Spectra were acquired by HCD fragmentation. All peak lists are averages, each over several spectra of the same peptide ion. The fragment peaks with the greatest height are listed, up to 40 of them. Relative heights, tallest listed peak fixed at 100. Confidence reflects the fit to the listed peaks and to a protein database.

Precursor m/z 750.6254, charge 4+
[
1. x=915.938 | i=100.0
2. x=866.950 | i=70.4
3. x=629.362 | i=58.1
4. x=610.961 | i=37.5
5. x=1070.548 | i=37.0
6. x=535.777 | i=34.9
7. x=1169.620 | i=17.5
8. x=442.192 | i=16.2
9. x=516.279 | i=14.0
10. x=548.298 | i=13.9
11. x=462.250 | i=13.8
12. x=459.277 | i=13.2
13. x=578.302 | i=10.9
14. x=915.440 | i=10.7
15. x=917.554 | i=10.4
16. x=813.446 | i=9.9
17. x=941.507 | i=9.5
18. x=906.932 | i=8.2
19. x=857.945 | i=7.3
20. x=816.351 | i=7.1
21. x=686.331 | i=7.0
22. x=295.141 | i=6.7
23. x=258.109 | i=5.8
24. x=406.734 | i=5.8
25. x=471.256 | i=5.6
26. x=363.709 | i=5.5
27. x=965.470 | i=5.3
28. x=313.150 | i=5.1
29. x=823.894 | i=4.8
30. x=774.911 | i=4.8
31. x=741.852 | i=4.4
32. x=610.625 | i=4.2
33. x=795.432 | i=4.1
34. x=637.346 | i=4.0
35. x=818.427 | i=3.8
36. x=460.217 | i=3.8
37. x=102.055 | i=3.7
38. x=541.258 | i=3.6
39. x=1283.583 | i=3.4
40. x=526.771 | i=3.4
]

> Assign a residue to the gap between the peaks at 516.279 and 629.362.
The step is 113.083; leucine or isoleucine (L/I) has residue mass 113.084 and matches it.

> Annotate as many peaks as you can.
y3 +PC(cam)K(itraq4) 548.298
y5 +PK(itraq4) 917.554
y5²⁺ 459.277
y9²⁺ 686.331
y11²⁺ +FQ 823.894
y13²⁺ +PS 915.938
y13³⁺ 610.961
y14²⁺ +V 965.470
b3 +(itraq4)-ELE 516.279
b4 +L 629.362
b6 +PS 813.446
b7 +Q 941.507
b8 +E 1070.548
b9 +V 1169.620
y9-H3PO4²⁺ 637.346
y10-NH3²⁺ 741.852
y11-H3PO4²⁺ 774.911
y12-H3PO4²⁺ 818.427
y13-H3PO4²⁺ 866.950
y13-H2O²⁺ 906.932
b6-H2O 795.432
QE internal 258.109
PSQ-H2O internal 295.141
PSQ internal 313.150
PSQE internal 442.192
PSFQ internal 460.217
PSQEV internal 541.258
immonium E 102.055

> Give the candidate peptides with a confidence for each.
#1 (itraq4)-ELELPSQEVPSFQGTES(ph)PK(itraq4)PC(cam)K(itraq4) [probable, 85%]
#2 (itraq4)-ELELPSQEVPSFQGT(ph)ESPK(itraq4)PC(cam)K(itraq4) [unlikely, 15%]
The doubt is over which residue is modified.

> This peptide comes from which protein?
Inactive rhomboid protein 2 (Rhbdf2, Q80WQ6), residues 131 to 152.

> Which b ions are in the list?
b3, b4, b6, b7, b8 and b9.